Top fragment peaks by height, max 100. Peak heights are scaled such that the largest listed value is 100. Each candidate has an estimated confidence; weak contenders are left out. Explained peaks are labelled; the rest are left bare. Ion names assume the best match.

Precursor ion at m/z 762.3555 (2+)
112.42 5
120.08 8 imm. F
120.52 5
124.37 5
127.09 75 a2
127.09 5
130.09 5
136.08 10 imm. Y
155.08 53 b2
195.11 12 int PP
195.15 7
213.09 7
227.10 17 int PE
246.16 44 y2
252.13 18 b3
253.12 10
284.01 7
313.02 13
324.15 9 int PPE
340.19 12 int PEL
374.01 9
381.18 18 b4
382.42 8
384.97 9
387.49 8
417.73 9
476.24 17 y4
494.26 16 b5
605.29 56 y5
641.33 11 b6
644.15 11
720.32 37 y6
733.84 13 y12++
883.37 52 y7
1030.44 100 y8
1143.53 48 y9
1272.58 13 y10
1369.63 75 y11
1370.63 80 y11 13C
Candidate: GPPELFYDETEAR (99%)
Error: +1.6 ppm
Share of listed intensity explained: 87%
Bond coverage: 10 of 12
Protein match: 18S rRNA (guanine-N(7))-methyltransferase (BUD23, O43709)
Neutral mass: 1522.696 Da
Residues whose order the peaks leave open: T10-E11, A12-R13

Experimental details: Source species: Homo sapiens. For these spectra the fragmentation method was HCD.